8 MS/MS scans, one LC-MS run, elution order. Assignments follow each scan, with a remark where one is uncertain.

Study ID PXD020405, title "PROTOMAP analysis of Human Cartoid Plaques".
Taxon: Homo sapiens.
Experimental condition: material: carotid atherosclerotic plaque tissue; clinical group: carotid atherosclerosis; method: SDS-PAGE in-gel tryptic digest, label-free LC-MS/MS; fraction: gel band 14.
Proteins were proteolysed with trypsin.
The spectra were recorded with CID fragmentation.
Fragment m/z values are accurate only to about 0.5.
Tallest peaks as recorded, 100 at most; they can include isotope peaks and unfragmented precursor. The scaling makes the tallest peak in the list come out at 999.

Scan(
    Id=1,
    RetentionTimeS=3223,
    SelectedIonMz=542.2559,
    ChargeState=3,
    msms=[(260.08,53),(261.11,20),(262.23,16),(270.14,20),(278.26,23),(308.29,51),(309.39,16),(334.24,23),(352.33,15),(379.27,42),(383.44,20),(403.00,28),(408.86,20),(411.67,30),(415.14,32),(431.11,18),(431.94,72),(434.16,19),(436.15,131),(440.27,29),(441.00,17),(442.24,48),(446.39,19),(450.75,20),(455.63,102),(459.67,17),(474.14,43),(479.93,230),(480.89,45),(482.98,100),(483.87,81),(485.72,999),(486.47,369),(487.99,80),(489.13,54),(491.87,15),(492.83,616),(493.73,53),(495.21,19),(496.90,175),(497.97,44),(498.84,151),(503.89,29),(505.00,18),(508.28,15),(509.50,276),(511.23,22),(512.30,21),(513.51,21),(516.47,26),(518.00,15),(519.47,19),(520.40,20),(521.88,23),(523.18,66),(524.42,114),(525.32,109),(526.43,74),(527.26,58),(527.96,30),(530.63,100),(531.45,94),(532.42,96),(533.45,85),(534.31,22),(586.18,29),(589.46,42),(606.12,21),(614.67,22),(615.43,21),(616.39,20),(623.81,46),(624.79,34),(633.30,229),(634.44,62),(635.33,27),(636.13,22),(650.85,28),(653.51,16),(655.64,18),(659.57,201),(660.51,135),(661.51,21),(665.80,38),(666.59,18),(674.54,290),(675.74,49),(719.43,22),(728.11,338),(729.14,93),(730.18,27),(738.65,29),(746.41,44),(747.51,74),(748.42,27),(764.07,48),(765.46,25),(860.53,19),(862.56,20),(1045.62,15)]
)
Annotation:
* 278.26 = y2
* 415.14 = y3
* 633.30 = y5
* 746.41 = y6
* 623.81 = y10^2
* 659.57 = y11^2
* 728.11 = y12^2
* 485.72 = y12^3
* 509.50 = y13^3
* 308.29 = b3
* 379.27 = b4
* 765.46 = b7
* 496.90 = b9^2
* 674.54 = b12^2
* 492.83 = b13^3
* 486.47 = y8-H2O^2
* 487.99 = b9-H2O^2
* 634.44 = y5 isotope
Suggested sequence: VAHAKEENLSMHQM, secure, 99%
Chemical formula: C67H109N21O22S2

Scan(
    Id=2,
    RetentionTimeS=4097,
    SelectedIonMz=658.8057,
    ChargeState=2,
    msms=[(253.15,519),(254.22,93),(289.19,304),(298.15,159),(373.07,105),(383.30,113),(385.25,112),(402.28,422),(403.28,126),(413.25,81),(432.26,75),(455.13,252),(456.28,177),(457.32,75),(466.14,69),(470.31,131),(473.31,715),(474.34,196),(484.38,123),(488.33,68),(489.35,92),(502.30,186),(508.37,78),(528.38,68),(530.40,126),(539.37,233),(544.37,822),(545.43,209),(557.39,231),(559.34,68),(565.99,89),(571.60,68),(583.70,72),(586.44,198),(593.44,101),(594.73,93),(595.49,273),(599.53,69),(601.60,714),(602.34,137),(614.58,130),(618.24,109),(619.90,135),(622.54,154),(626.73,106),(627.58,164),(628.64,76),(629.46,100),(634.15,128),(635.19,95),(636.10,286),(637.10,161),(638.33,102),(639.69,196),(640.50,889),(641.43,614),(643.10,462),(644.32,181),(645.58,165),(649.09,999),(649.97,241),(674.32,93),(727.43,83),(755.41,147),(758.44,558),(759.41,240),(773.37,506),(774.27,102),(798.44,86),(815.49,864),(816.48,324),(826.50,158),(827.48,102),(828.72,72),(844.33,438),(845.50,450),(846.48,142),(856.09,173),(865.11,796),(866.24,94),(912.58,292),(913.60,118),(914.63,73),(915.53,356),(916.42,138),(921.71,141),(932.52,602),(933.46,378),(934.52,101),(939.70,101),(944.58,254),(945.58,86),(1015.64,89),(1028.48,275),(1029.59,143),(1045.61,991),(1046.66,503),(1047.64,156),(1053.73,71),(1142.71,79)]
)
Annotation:
* 289.19 = y2
* 402.28 = y3
* 473.31 = y4
* 544.37 = y5
* 758.44 = y7
* 815.49 = y8
* 944.58 = y9
* 1015.64 = y10
* 508.37 = y10^2
* 565.99 = y11^2
* 373.07 = b4
* 502.30 = b5
* 559.34 = b6
* 674.32 = b7
* 773.37 = b8
* 844.33 = b9
* 915.53 = b10
* 1028.48 = b11
* 1142.71 = b12
* 385.25 = y3-NH3
* 798.44 = y8-NH3
* 755.41 = b8-H2O
* 403.28 = y3 isotope
* 474.34 = y4 isotope
* 545.43 = y5 isotope
* 759.41 = y7 isotope
* 774.27 = b8 isotope
* 816.48 = y8 isotope
* 916.42 = b10 isotope
* 945.58 = y9 isotope
* 1029.59 = b11 isotope
Suggested sequence: [Formyl]-ASDAEGDVAALNR, favoured, 65%; else AS[Formyl]DAEGDVAALNR, outside chance, 20%
These differ only in where the modification sits.

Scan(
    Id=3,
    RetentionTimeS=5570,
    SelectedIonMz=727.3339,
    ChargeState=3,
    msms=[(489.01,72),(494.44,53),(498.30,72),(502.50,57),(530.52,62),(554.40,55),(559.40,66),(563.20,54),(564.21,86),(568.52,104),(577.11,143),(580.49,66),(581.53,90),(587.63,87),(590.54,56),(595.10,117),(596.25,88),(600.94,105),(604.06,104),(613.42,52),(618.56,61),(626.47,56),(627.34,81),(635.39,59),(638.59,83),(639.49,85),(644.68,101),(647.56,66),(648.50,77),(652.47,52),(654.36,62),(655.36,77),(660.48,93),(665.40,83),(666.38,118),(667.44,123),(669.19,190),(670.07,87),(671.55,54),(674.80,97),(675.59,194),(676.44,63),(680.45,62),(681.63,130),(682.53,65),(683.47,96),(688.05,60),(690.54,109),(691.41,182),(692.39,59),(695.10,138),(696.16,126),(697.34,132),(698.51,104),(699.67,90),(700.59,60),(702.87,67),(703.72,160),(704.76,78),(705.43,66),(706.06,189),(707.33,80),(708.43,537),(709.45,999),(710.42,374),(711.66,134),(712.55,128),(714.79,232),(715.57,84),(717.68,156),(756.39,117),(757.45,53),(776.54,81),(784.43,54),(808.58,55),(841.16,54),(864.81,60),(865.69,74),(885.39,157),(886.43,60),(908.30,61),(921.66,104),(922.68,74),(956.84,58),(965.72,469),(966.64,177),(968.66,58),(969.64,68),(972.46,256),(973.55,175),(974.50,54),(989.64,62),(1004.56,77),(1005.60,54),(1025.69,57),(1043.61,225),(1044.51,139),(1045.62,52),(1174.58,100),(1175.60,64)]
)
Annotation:
* 498.30 = y4
* 627.34 = y5
* 756.39 = y6
* 885.39 = y7
* 972.46 = y8
* 1043.61 = y9
* 1174.58 = y10
* 808.58 = y14^2
* 965.72 = y17^2
* 563.20 = b5
* 1004.56 = b9
* 568.52 = b10^2
* 604.06 = b11^2
* 776.54 = b14^2
* 757.45 = y6 isotope
* 886.43 = y7 isotope
* 973.55 = y8 isotope
* 1005.60 = b9 isotope
* 1044.51 = y9 isotope
* 1175.60 = y10 isotope
Suggested sequence: TM[Oxidation]DQALKSLMASEEEYSTK picked at isotope +2, probable, 95%
Chemical formula: C90H148N22O36S2

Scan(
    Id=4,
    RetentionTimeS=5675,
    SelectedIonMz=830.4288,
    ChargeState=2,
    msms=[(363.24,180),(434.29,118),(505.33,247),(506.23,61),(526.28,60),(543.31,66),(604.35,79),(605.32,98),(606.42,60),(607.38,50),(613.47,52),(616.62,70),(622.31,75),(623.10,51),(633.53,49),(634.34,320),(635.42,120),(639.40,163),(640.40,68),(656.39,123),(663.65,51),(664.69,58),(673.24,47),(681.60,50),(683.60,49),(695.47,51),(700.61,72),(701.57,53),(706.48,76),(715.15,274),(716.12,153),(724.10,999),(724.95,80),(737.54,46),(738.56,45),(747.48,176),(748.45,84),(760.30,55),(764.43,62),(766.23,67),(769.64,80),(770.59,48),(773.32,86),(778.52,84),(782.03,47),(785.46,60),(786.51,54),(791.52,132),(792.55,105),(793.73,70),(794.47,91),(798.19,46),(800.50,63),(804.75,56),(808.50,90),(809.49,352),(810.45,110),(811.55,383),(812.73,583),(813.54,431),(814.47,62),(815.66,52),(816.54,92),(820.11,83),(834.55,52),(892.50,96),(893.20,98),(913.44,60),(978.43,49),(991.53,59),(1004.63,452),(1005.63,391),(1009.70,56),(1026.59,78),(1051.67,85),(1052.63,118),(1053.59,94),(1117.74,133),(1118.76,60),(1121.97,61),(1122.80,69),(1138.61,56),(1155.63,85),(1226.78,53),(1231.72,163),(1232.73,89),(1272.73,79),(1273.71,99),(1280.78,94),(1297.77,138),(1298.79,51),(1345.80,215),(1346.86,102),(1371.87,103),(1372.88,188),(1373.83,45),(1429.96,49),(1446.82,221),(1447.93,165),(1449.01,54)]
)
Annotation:
* 363.24 = y3
* 434.29 = y4
* 505.33 = y5
* 634.34 = y6
* 747.48 = y7
* 834.55 = y8
* 1004.63 = y9
* 1117.74 = y10
* 1231.72 = y11
* 1345.80 = y12
* 1446.82 = y13
* 724.10 = y13^2
* 543.31 = b5
* 656.39 = b6
* 913.44 = b8
* 1026.59 = b9
* 1155.63 = b10
* 1226.78 = b11
* 1297.77 = b12
* 526.28 = b5-NH3
* 639.40 = b6-NH3
* 808.50 = b7-H2O
* 809.49 = b7-NH3
* 1138.61 = b10-NH3
* 1280.78 = b12-NH3
* 506.23 = y5 isotope
* 635.42 = y6 isotope
* 640.40 = b6-NH3 isotope
* 748.45 = y7 isotope
* 810.45 = b7-NH3 isotope
* 1118.76 = y10 isotope
* 1232.73 = y11 isotope
* 1298.79 = b12 isotope
* 1346.86 = y12 isotope
* 1447.93 = y13 isotope
Suggested sequence: NVTNNLK[Acetyl]SLEAASEK, probable, 90%
Chemical formula: C69H118N20O27

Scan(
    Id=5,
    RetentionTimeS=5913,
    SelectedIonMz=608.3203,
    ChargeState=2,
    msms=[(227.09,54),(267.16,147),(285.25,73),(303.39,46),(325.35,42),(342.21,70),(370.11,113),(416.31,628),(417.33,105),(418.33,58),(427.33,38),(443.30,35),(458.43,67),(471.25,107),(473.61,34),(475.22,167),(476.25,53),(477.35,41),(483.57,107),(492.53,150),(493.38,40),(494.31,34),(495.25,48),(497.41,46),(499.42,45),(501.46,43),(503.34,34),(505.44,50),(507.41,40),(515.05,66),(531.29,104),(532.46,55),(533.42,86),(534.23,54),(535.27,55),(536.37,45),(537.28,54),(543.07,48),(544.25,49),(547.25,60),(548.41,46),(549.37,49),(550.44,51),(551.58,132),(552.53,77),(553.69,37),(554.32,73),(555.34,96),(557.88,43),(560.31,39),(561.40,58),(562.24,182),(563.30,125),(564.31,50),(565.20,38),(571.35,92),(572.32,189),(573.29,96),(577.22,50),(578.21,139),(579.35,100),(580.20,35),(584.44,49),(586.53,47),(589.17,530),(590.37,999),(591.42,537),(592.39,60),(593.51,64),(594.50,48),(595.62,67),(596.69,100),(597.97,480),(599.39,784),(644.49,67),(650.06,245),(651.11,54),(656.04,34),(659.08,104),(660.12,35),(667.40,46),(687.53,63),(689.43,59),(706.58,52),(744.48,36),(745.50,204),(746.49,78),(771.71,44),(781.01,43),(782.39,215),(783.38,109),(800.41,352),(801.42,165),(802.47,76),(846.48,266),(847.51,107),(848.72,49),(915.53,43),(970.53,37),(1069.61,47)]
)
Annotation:
* 303.39 = y3
* 416.31 = y4
* 531.29 = y5
* 644.49 = y6
* 745.50 = y7
* 846.48 = y8
* 492.53 = y9^2
* 370.11 = b3
* 471.25 = b4
* 572.32 = b5
* 800.41 = b7
* 970.53 = b9
* 1069.61 = b10
* 285.25 = y3-H2O
* 554.32 = b5-H2O
* 667.40 = b6-H2O
* 782.39 = b7-H2O
* 342.21 = a3
* 443.30 = a4
* 599.39 = precursor-H2O^2
* 417.33 = y4 isotope
* 573.29 = b5 isotope
* 746.49 = y7 isotope
* 783.38 = b7-H2O isotope
* 801.42 = b7 isotope
* 847.51 = y8 isotope
Suggested sequence: [Formyl]-GFHTTIDIGVK, favoured, 65%

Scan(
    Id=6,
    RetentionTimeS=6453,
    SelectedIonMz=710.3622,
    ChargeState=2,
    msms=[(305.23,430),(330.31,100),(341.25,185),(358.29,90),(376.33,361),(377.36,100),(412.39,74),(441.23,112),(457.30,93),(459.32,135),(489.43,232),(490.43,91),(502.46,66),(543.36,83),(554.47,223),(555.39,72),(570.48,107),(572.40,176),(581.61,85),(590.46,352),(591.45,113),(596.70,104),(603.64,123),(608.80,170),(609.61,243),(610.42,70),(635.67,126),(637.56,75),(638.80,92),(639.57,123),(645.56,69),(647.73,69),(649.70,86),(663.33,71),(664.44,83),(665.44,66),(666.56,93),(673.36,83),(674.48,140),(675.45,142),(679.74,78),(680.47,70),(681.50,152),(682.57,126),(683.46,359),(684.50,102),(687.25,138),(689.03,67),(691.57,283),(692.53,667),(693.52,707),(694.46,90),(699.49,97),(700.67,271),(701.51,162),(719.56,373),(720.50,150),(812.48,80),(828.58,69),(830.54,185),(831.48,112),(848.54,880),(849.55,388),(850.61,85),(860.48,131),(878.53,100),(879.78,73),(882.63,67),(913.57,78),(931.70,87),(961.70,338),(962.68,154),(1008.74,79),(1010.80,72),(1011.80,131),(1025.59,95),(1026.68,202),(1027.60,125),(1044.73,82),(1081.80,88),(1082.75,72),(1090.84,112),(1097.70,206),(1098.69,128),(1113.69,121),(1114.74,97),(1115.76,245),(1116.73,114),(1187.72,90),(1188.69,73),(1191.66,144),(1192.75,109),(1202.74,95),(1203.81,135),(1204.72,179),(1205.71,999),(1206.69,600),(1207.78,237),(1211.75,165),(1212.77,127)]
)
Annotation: no assignments
Suggested sequence: unknown

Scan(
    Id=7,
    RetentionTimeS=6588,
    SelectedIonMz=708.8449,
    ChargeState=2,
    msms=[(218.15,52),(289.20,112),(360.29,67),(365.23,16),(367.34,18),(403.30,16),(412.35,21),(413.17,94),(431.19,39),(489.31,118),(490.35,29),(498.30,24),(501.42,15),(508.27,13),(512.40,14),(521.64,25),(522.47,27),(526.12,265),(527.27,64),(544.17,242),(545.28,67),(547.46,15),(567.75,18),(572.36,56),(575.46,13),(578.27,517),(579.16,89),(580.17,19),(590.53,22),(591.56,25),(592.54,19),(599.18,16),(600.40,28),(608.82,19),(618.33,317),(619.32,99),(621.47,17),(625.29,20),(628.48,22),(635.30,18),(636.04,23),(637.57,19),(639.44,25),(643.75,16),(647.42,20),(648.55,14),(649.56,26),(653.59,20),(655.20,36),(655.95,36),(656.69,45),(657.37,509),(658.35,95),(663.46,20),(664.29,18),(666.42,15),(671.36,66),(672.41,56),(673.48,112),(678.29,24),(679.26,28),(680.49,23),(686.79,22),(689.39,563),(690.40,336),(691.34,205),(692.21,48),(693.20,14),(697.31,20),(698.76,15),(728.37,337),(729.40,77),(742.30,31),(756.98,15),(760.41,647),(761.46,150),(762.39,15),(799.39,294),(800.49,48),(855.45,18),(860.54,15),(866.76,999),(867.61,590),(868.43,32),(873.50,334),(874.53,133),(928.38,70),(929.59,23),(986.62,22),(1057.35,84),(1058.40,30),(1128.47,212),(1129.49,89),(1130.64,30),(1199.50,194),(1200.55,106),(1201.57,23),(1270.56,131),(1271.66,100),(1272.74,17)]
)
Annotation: no assignments
Suggested sequence: not identified

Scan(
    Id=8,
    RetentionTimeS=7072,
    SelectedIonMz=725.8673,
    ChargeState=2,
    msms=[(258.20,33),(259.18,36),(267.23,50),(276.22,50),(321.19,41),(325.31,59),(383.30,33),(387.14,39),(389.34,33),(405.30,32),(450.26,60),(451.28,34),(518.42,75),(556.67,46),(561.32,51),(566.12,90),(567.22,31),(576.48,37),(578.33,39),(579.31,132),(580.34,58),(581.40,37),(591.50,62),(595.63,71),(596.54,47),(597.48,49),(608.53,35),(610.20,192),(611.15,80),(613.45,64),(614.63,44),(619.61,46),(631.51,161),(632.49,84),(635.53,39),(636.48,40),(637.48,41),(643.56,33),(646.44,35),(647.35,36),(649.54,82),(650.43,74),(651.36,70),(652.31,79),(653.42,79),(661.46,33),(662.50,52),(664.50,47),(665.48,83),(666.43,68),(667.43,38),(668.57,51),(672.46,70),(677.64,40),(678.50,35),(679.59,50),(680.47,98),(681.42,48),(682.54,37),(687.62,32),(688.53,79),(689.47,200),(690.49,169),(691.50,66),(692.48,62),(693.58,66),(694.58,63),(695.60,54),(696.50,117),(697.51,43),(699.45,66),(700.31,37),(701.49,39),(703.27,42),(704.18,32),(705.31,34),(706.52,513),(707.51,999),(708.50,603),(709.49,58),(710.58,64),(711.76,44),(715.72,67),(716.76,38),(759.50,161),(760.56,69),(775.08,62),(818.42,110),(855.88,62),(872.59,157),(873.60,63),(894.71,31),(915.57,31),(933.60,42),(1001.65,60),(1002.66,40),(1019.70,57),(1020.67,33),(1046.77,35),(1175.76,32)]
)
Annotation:
* 276.22 = y2
* 405.30 = y3
* 518.42 = y4
* 631.51 = y5
* 759.50 = y6
* 872.59 = y7
* 1001.65 = y8
* 566.12 = y9^2
* 321.19 = b2
* 450.26 = b3
* 579.31 = b4
* 933.60 = b7
* 1175.76 = b9
* 258.20 = y2-H2O
* 259.18 = y2-NH3
* 613.45 = y5-H2O
* 561.32 = b4-H2O
* 915.57 = b7-H2O
* 580.34 = b4 isotope
* 632.49 = y5 isotope
* 760.56 = y6 isotope
* 873.60 = y7 isotope
* 1002.66 = y8 isotope
Suggested sequence: [Formyl]-YEEEIKLLEEK, probable, 85%
Chemical formula: C65H103N13O24